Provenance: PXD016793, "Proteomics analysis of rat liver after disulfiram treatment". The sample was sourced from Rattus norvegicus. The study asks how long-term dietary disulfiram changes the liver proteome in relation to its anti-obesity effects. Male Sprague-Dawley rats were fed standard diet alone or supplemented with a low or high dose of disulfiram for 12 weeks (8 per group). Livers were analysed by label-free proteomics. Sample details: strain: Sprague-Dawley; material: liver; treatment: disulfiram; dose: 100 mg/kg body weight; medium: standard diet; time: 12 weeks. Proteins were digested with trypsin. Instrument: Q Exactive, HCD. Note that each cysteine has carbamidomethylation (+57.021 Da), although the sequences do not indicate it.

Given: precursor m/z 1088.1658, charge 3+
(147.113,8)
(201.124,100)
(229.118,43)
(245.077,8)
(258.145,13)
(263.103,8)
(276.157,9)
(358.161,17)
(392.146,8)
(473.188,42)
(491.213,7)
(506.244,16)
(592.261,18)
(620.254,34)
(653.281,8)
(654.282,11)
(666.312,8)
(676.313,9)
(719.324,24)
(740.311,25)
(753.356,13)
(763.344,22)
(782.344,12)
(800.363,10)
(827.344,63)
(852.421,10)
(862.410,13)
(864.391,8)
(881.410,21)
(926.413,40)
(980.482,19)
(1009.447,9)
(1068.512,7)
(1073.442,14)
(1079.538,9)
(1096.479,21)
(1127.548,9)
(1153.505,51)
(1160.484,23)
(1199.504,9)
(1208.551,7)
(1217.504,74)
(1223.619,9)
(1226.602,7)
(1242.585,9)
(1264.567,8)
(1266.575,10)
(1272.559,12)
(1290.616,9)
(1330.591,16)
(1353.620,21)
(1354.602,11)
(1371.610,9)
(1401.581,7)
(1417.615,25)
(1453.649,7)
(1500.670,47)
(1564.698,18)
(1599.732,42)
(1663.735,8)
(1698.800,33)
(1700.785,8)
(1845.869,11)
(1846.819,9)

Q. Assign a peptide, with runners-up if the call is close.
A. {"DIEDFVQSSGEHGVVVFSLGSM[+15.9949]VSSM[+15.9949]TEEK": "99%"}

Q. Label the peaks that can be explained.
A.
147.113,y1
201.124,a2
229.118,b2
245.077,internal ED
258.145,y2-18
263.103,internal DF
276.157,y2
358.161,b3
392.146,internal EDF
473.188,b4
491.213,internal EDFV
506.244,y4
592.261,a5
620.254,b5
653.281,y5
676.313,y6-64
719.324,b6
740.311,y6
763.344,y7-64
800.363,b15^2+
827.344,y7
862.410,y8-64
926.413,y8
1009.447,y9-64
1073.442,y9
1096.479,y10-64
1153.505,y11-64
1160.484,y10
1199.504,y11-18
1208.551,y23^2+
1217.504,y11
1330.591,y12
1353.620,y13-64
1401.581,b13
1417.615,y13
1500.670,b14
1564.698,y14
1599.732,b15
1663.735,y15
1698.800,b16
1845.869,b17

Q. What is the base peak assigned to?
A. m/z 201.124 is assigned as a2, that is, the first 2 residues (DI), charge 1+, minus CO.

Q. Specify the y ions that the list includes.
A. y1, y2, y4, y5, y6, y7, y8, y9, y10, y11, y12, y13, y14, y15 and y23.

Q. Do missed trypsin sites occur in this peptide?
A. The peptide contains none.